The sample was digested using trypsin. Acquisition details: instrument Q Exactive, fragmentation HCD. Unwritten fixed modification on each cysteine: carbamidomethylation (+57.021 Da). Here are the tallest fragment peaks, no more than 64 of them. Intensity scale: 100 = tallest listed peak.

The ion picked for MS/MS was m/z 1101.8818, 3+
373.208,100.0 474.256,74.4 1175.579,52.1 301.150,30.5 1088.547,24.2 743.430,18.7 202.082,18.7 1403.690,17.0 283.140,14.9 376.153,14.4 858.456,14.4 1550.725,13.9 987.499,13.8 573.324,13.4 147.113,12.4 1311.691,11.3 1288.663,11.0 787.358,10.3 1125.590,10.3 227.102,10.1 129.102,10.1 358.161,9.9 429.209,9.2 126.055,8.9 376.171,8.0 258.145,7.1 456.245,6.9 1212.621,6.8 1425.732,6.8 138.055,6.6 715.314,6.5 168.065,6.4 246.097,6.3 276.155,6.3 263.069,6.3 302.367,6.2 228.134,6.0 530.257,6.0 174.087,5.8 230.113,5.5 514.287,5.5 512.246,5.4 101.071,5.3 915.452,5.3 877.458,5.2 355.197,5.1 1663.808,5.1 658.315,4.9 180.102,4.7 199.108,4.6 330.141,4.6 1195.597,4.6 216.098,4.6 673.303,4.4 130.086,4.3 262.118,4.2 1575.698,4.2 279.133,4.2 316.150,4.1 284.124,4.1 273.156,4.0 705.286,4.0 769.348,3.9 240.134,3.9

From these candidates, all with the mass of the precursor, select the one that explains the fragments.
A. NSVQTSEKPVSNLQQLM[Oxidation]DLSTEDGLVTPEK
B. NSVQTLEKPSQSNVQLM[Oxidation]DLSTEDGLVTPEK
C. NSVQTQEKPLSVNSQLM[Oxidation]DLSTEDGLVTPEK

Answer: C
b and y ions matched in the spectrum: 19 for A, 20 for B and 26 for C.

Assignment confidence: 99%
Fragment matches:
  373.21 y3
  474.26 y4
  1175.58 y11
  301.15 b3
  1088.55 y10
  743.43 y7
  202.08 b2
  1403.69 y13
  283.14 b3-18
  376.15 int(LM[Oxidation]D)
  858.46 y8
  1550.73 y14
  987.50 y9
  573.32 y5
  147.11 y1
  1311.69 b12
  1288.66 y12
  787.36 b7
  1125.59 b10
  227.10 int(PE)
  129.10 y1-18
  429.21 b4
  258.15 y2-18
  456.25 y4-18
  1212.62 b11
  1425.73 b13
  276.16 y2
  263.07 int(M[Oxidation]D)
  228.13 int(VQ)
  530.26 b5
  174.09 a2
  230.11 int(QT)
  512.25 b5-18
  101.07 imm. Q
  915.45 b8
  877.46 b16^2
  355.20 y3-18
  1663.81 y15
  658.32 b6
  199.11 int(TP)
  330.14 int(NSQ)
  1195.60 b11-17
  216.10 int(SQ)
  130.09 y1-17
  316.15 int(DLS)
  284.12 b3-17
  273.16 a3
  769.35 b7-18